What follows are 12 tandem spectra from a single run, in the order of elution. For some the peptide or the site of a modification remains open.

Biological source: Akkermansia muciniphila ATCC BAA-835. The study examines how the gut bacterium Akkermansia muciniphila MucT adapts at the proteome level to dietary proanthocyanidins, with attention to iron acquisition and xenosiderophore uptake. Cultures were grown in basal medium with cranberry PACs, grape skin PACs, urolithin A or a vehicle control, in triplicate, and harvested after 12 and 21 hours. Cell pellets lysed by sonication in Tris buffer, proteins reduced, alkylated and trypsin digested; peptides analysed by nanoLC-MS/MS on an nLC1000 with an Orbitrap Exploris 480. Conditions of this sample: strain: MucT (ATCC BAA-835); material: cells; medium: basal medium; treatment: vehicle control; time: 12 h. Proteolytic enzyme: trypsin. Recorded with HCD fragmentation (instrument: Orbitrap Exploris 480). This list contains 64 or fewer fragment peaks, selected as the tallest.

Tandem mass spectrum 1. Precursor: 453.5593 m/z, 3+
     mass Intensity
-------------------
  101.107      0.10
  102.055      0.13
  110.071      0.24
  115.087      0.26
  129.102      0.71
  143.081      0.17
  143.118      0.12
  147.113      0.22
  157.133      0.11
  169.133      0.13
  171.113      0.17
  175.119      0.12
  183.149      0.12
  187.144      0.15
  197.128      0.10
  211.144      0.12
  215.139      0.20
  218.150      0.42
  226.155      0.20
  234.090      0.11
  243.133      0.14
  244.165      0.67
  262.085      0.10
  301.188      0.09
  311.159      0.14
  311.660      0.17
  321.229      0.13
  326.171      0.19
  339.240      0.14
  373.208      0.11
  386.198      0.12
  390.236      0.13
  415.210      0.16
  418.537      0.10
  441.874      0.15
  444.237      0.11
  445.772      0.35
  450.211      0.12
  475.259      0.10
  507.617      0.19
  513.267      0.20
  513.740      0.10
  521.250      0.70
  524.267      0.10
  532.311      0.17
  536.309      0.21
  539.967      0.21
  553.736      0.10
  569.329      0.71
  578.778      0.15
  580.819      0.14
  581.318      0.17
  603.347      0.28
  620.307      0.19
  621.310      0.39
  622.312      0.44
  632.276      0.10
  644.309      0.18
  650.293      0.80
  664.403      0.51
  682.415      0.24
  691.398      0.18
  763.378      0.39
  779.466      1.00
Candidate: NPGDEELAAKDAK via the M+1 peak
Conf.: leaning
Fragment ions: y1 (147.11), y2 (218.15), y5 (532.31), y6 (603.35), y12(2+) (622.31), y12(3+) (415.21), y1-H2O (129.10), imm K (101.11), imm E (102.06)

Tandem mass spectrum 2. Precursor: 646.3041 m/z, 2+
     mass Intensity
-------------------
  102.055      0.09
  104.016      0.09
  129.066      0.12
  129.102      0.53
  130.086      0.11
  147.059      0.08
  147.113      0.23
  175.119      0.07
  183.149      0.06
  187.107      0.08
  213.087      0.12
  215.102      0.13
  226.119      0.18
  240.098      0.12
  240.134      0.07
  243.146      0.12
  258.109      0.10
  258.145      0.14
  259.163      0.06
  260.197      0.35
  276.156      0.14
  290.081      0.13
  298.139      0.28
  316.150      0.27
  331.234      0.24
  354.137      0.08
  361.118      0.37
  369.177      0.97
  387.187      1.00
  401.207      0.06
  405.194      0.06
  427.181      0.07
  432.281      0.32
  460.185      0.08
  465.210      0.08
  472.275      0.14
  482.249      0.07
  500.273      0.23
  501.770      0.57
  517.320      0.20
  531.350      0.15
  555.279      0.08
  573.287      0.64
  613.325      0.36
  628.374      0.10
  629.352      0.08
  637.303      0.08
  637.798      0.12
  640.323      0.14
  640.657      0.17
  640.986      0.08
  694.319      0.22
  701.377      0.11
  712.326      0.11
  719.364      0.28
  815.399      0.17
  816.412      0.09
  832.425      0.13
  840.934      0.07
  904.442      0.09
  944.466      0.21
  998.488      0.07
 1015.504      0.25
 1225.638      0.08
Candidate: C(+71.04)DAVAEDVRSR
Conf.: tentative
Fragment ions: y1 (175.12), y4 (517.32), y7 (832.43), y9(2+) (501.77), b2 (290.08), b3 (361.12), b4 (460.19), y7-NH3 (815.40), a1 (147.06), precursor-H2O(2+) (637.30), precursor-NH3(2+) (637.80), imm E (102.06)

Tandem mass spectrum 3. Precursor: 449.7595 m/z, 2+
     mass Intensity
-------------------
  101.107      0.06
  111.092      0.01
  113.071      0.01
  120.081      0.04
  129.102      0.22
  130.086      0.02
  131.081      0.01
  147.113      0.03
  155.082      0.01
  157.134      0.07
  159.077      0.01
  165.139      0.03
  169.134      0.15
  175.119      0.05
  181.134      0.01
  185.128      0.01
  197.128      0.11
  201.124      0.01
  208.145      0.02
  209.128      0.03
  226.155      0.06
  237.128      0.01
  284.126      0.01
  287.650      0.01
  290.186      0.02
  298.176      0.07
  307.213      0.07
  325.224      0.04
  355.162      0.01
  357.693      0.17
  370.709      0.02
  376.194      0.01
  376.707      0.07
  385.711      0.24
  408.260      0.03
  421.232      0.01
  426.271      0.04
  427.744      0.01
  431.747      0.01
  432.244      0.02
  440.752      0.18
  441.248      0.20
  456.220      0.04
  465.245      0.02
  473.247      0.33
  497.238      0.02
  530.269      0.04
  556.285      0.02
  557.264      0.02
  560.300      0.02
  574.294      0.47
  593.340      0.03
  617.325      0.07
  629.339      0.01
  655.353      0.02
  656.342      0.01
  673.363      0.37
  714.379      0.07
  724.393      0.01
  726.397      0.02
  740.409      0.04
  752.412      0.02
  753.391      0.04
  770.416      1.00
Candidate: KPVTPSNR
Conf.: confident
From protein: Large ribosomal subunit protein uL2 (rplB, B2UMT7)
Fragment ions: y1 (175.12), y3 (376.19), y4 (473.25), y4(2+) (237.13), y5 (574.29), y5(2+) (287.65), y6 (673.36), y7 (770.42), y7(2+) (385.71), b2 (226.16), b3 (325.22), b4 (426.27), b7 (724.39), y4-NH3 (456.22), y5-H2O (556.29), y5-NH3 (557.26), y6-H2O (655.35), y6-NH3 (656.34), y7-H2O (752.41), y7-NH3 (753.39), y7-H2O(2+) (376.71), b2-H2O (208.15), b2-NH3 (209.13), b3-H2O (307.21), b4-H2O (408.26), a1 (101.11), precursor-H2O(2+) (440.75), precursor-NH3(2+) (441.25), PV-CO internal (169.13), PV internal (197.13), VT internal (201.12), PVT internal (298.18)

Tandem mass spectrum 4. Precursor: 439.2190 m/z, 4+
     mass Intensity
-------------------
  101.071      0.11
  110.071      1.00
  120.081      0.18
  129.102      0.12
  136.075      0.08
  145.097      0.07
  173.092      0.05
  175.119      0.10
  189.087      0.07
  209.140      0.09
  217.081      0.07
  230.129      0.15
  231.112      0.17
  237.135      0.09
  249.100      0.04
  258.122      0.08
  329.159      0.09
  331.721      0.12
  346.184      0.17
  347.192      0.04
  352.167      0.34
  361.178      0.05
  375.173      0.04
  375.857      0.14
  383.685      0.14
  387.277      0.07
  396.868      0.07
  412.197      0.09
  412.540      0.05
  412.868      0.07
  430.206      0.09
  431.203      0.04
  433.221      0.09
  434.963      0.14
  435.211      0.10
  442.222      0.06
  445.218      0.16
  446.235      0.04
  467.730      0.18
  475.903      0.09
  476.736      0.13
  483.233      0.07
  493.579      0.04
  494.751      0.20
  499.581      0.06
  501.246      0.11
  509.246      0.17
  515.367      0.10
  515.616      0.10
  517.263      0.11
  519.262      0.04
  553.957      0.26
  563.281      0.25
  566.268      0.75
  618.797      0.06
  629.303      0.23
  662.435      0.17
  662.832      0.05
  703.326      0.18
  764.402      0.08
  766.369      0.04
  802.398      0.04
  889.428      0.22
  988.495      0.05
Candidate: QFAT(-18.01)AQHVSVHGYNGR
Conf.: fairly confident
From protein: Uncharacterized protein (Amuc_1656, B2UM31)
Fragment ions: y1 (175.12), y3 (346.18), y4 (509.25), y5 (566.27), y6 (703.33), y6(2+) (352.17), y7 (802.40), y8 (889.43), y8(2+) (445.22), y9 (988.50), y9(2+) (494.75), y10(2+) (563.28), y10(3+) (375.86), y12(2+) (662.83), y12(3+) (442.22), y14(3+) (493.58), b4 (430.21), b5 (501.25), b6 (629.30), b7 (766.37), b7(2+) (383.69), b8(2+) (433.22), b9(2+) (476.74), b11(3+) (396.87), y11-NH3(2+) (618.80), b2-H2O (258.12), b3-H2O (329.16), b4-H2O (412.20), b5-H2O (483.23), b7-NH3(2+) (375.17), b9-H2O(2+) (467.73), b10-H2O(2+) (517.26), a1 (101.07), precursor-NH3(4+) (434.96), HV-CO internal (209.14), HV internal (237.14), imm H (110.07), imm F (120.08), imm Y (136.08), precursor-NH3(4+) 13C (435.21)

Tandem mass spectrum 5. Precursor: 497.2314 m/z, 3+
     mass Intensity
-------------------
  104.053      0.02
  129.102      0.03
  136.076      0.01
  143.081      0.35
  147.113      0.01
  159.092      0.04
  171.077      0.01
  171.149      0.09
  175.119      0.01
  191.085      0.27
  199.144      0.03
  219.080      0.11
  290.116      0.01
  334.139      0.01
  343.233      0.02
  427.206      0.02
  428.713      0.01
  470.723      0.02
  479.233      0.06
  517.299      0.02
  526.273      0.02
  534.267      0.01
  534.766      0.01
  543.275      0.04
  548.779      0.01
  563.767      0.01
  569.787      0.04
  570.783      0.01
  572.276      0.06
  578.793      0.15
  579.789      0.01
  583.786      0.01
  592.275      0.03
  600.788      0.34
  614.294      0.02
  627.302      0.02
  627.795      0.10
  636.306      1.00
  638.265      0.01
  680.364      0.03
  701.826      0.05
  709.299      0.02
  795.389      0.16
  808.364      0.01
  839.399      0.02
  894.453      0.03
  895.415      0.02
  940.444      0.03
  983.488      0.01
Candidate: SMAGWTC(+71.04)RVHRD
Conf.: leaning
Fragment ions: y3 (427.21), y4 (526.27), y6(2+) (428.71), y7(2+) (479.23), y8(2+) (572.28), y9(2+) (600.79), y10(2+) (636.31), y11(2+) (701.83), b2 (219.08), b3 (290.12), y6-NH3 (839.40), y7-NH3 (940.44), y7-NH3(2+) (470.72), y8-NH3(2+) (563.77), y9-NH3(2+) (592.28), y10-H2O(2+) (627.30), y10-NH3(2+) (627.80), a2 (191.09), imm M (104.05), imm W (159.09)

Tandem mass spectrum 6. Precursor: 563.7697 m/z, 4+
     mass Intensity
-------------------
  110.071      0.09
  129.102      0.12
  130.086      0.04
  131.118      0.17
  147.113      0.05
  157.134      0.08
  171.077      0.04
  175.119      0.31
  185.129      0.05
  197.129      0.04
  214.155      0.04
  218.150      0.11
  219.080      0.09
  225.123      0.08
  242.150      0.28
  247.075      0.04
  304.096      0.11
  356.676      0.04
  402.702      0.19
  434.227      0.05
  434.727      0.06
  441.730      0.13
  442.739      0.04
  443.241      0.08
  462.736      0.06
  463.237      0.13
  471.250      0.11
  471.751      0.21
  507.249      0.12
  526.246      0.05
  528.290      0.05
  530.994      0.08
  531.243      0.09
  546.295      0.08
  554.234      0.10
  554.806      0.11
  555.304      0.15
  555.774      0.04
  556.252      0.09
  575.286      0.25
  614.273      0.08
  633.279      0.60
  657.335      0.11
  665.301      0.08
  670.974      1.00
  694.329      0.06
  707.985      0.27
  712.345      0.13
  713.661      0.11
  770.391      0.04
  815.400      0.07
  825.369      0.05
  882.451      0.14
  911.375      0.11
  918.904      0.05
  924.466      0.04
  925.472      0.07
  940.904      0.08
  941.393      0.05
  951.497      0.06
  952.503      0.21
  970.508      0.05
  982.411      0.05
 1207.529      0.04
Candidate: LQIGC(+71.04)GNERGSFDEQTRDR
Conf.: doubtful
Fragment ions: y1 (175.12), y6(2+) (402.70), y14(3+) (556.25), y15(3+) (614.27), y16(3+) (633.28), y17(3+) (670.97), y18(3+) (713.66), b2 (242.15), y14-NH3(2+) (825.37), y16-NH3(2+) (940.90), b2-NH3 (225.12), a2 (214.16)

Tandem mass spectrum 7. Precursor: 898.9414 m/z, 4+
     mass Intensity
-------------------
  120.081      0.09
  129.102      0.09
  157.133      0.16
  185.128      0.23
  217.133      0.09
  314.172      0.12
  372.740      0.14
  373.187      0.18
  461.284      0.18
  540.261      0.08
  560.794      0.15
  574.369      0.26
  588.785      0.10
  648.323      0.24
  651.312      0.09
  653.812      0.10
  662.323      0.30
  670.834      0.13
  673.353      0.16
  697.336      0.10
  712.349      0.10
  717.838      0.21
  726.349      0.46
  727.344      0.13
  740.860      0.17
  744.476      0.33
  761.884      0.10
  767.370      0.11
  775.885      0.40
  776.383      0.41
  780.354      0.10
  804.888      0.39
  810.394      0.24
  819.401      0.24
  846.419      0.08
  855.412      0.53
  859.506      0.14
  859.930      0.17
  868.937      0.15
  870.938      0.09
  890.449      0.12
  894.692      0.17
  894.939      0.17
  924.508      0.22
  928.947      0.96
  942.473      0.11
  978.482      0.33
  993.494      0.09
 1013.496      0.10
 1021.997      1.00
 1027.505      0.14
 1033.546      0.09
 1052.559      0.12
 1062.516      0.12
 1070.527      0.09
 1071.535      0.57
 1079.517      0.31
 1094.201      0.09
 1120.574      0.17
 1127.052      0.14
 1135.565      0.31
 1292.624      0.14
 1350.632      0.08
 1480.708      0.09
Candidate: IAEAEHEKGNPFQVSVFTGASTGDSC(+71.04)DGILSRAK
Conf.: fairly confident
From protein: Succinate CoA transferase (Amuc_0206, B2UMA1)
Fragment ions: y4 (461.28), y5 (574.37), y7 (744.48), y7(2+) (372.74), y8 (859.51), y9 (1033.55), y10 (1120.57), y10(2+) (560.79), y12 (1292.62), y13(2+) (697.34), y14 (1480.71), y14(2+) (740.86), y15(2+) (776.38), y16(2+) (804.89), y17(2+) (855.41), y18(2+) (928.95), y19(2+) (978.48), y20(2+) (1022.00), y21(2+) (1071.54), y22(2+) (1135.57), b2 (185.13), b3 (314.17), b6 (651.31), b7 (780.35), b10 (1079.52), b10(2+) (540.26), b11(2+) (588.79), b12(2+) (662.32), b13(2+) (726.35), b14(2+) (775.89), b15(2+) (819.40), b16(2+) (868.94), b17(2+) (942.47), y1-H2O (129.10), y22-NH3(2+) (1127.05), b12-NH3(2+) (653.81), b13-NH3(2+) (717.84), b14-NH3(2+) (767.37), b15-H2O(2+) (810.39), b16-H2O(2+) (859.93), a2 (157.13), precursor-NH3(4+) (894.69), PFQ internal (373.19), imm F (120.08), precursor-NH3(4+) 13C (894.94)

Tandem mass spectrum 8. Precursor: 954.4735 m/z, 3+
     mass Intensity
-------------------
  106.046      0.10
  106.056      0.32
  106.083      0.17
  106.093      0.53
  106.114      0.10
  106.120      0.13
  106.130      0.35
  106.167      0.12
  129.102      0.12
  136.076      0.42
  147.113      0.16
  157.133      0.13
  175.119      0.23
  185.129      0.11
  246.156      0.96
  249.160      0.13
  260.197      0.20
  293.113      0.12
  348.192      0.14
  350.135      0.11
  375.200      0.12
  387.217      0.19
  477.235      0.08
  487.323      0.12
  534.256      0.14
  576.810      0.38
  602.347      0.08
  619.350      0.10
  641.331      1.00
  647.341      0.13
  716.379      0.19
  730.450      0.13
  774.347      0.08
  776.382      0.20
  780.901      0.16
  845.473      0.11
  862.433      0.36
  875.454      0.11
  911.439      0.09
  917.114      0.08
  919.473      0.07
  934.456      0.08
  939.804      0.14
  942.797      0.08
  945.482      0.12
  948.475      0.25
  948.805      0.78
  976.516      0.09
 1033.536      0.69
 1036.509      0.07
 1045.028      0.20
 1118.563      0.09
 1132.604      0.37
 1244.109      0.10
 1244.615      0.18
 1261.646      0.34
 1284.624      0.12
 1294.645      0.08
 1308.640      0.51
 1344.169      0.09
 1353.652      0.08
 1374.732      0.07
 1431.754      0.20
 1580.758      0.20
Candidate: no confident match

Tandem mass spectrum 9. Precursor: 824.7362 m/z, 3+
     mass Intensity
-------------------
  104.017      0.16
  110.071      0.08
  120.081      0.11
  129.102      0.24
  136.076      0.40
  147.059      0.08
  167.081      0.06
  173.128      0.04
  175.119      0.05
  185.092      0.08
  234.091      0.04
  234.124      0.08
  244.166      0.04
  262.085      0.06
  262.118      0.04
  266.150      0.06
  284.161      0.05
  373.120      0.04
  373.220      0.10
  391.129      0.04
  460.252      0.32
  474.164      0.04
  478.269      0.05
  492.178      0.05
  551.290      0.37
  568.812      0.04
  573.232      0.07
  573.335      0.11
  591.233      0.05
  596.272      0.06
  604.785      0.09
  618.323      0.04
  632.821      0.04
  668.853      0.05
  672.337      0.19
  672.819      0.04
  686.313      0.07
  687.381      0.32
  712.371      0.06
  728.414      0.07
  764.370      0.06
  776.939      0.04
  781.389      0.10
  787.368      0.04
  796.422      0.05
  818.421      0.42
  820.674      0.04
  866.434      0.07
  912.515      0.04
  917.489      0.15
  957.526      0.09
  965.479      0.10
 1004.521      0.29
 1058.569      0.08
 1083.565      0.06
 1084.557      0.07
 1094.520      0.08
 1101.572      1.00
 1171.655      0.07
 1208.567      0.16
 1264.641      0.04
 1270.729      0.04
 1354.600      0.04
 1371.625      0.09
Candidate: C(+71.04)SETVKFVENYPSVMNISPTR
Conf.: leaning
Fragment ions: y1 (175.12), y3 (373.22), y4 (460.25), y5 (573.34), y6 (687.38), y7 (818.42), y8 (917.49), y9 (1004.52), y10 (1101.57), y10(2+) (551.29), y11 (1264.64), y11(2+) (632.82), b2 (262.09), b3 (391.13), b4 (492.18), b8 (965.48), b9 (1094.52), b10 (1208.57), b10(2+) (604.79), b11 (1371.63), b11(2+) (686.31), y10-H2O (1083.57), b3-H2O (373.12), b4-H2O (474.16), b5-H2O (573.23), b10-NH3(2+) (596.27), b11-NH3 (1354.60), a1 (147.06), a2 (234.09), PS-H2O internal (167.08), PS internal (185.09), PSV-H2O internal (266.15), PSV internal (284.16), imm F (120.08), imm Y (136.08)

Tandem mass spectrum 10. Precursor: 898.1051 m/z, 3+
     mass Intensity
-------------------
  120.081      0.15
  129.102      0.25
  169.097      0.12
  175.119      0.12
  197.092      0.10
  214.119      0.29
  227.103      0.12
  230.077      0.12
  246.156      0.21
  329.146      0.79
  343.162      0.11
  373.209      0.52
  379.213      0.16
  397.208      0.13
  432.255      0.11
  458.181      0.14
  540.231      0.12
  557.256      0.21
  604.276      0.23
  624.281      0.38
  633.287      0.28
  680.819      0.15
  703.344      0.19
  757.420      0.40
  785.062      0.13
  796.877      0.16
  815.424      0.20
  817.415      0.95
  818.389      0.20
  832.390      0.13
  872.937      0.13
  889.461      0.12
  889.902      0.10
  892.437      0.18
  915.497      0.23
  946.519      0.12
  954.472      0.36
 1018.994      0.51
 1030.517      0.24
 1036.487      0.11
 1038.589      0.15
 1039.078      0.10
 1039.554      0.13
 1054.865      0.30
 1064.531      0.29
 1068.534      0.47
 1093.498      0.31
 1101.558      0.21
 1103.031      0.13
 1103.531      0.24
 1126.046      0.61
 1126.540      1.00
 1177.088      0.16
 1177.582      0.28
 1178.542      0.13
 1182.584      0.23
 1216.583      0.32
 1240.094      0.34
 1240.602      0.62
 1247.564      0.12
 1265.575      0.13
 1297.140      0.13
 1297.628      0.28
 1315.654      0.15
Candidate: VNDLDVEYDRPIAVGGFEVGC(+71.04)PEK
Conf.: leaning
Fragment ions: y3 (373.21), y5 (604.28), y6 (703.34), y7 (832.39), y9 (1036.49), y10 (1093.50), y15(2+) (815.42), y16(2+) (872.94), y17(2+) (954.47), y18(2+) (1018.99), y19(2+) (1068.53), y20(2+) (1126.05), y21(2+) (1182.58), y22(2+) (1240.09), b2 (214.12), b3 (329.15), b5 (557.26), y1-H2O (129.10), b2-NH3 (197.09), b5-NH3 (540.23), b20-H2O(2+) (1064.53), precursor-NH3(3+) (892.44), PE internal (227.10), ND internal (230.08), NDL internal (343.16), imm F (120.08), y20(2+) 13C (1126.54), y22(2+) 13C (1240.60)

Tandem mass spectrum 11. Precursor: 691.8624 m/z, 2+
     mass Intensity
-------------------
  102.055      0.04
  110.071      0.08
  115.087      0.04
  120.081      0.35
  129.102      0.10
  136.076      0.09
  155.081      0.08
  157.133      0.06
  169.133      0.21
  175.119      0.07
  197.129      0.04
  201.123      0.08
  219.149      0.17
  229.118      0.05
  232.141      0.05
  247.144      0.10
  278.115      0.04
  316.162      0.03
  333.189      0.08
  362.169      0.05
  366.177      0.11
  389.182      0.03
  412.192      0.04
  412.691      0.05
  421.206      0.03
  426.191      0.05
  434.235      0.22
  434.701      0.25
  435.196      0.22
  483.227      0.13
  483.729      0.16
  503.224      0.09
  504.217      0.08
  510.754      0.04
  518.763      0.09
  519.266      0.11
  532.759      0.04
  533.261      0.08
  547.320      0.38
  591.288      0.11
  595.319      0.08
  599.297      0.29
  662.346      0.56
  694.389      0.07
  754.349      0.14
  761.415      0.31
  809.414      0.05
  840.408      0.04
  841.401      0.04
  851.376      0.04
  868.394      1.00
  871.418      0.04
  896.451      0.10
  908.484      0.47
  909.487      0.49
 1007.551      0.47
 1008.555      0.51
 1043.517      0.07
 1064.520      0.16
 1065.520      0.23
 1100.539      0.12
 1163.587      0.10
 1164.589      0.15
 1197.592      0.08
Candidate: ALPGFSDVFSVSR via the M+1 peak
Conf.: fairly confident
From protein: AsmA-like C-terminal domain-containing protein (Amuc_1323, B2UKM4)
Fragment ions: y1 (175.12), y5 (595.32), y6 (694.39), y7 (809.41), y8 (896.45), y9 (1043.52), y10 (1100.54), y11 (1197.59), y11(2+) (599.30), a2 (157.13), imm F (120.08)

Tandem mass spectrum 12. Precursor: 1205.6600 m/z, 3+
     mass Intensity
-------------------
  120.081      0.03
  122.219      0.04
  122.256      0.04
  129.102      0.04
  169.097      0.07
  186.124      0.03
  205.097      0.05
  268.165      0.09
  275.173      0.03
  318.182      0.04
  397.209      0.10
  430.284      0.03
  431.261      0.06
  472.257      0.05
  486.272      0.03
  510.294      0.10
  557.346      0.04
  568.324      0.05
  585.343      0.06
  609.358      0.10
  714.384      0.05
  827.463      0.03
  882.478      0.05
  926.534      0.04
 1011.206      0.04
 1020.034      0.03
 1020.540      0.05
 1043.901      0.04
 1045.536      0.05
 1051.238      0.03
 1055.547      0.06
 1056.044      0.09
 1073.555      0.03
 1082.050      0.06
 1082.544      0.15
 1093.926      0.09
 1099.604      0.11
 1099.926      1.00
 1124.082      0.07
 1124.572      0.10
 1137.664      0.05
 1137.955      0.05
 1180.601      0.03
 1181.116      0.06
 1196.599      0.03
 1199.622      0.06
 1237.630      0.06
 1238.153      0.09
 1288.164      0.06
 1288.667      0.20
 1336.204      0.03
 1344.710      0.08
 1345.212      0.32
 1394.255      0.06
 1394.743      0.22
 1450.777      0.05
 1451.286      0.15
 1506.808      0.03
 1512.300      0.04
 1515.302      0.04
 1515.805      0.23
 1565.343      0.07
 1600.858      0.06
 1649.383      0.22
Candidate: FGIPAVELVLTN(+0.98)LHAGGKFGQGAYKYSGGLHGVGAK
Conf.: tentative
Other possibilities: FGIPAVELVLTNLHAGGKFGQGAYKYSGGLHGVGAK via the M+1 peak [doubtful]; FGIPAVELVLTNLHAGGKFGQ(+0.98)GAYKYSGGLHGVGAK [doubtful]
The 1 Da shift has two readings: isotope or deamidation.
From protein: DNA gyrase subunit B (gyrB, B2URM5)
Fragment ions (top candidate): y3 (275.17), y5 (431.26), y6 (568.32), y10 (882.48), y11 (1045.54), y21(2+) (1020.03), y22(2+) (1055.55), y23(2+) (1124.08), y24(2+) (1180.60), y25(2+) (1238.15), y26(2+) (1288.67), y27(2+) (1345.21), y28(2+) (1394.74), y29(2+) (1451.29), y30(2+) (1515.81), y31(2+) (1565.34), y32(2+) (1600.86), y33(2+) (1649.38), y33(3+) (1099.93), b2 (205.10), b3 (318.18), b5 (486.27), b6 (585.34), b7 (714.38), b8 (827.46), b9 (926.53), y1-H2O (129.10), y27-H2O(2+) (1336.20), y30-H2O(2+) (1506.81), b30-H2O(2+) (1515.30), a6 (557.35), precursor-H2O(3+) (1199.62), PA internal (169.10), GK internal (186.12), GIP internal (268.17), PAVE internal (397.21), PAVEL internal (510.29), imm F (120.08), y21(2+) 13C (1020.54), y22(2+) 13C (1056.04)